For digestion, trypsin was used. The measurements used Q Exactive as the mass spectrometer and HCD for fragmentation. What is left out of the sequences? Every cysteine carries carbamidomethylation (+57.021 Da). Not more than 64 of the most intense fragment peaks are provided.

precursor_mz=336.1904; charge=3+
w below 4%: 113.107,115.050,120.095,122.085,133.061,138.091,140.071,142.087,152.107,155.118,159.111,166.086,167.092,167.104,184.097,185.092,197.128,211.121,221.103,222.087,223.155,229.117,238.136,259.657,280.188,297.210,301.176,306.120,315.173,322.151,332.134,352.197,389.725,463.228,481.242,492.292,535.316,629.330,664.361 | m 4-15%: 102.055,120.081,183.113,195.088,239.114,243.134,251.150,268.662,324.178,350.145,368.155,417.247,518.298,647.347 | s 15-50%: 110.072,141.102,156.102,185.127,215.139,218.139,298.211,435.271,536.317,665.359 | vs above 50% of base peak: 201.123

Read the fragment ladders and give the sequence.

Precursor: m/z 336.1904; charge: 3+; neutral mass: 1005.549 Da.

y series, C-terminal residue first, counted from water plus a proton (19.018):
y1 185.127: +166.109 = R(+10.01)
y2 298.211: +113.084 = L/I
y3 435.271: +137.060 = H
y4 536.317: +101.046 = T
y5 665.359: +129.042 = E
Subtracting the last y ion from MH+: 341.20 = a gap of unknown composition

Sequence with mass gaps: (341.20 Da)ETHLR(+10.01). L stands for leucine or isoleucine, which have the same mass.

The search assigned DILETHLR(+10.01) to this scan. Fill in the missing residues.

Gap 341.20 -> DIL (341.195)
Whole peptide: calculated 1005.548 Da, measured 1005.549.

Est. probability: 0.99
Identified fragments: 102.055 = imm(E), 110.072 = imm(H), 185.127 = y1+, 201.123 = a2+, 215.139 = int LE-CO, 218.139 = y3++, 221.103 = int TH-H2O, 223.155 = int HL-CO, 229.117 = b2+, 239.114 = int TH, 243.134 = int LE, 251.150 = int HL, 259.657 = y4-H2O++, 268.662 = y4++, 298.211 = y2+, 324.178 = y5-H2O++, 350.145 = int ETH-H2O, 352.197 = int THL, 368.155 = int ETH, 389.725 = y6++, 435.271 = y3+, 481.242 = int LETH, 536.317 = y4+, 647.347 = y5-H2O+, 665.359 = y5+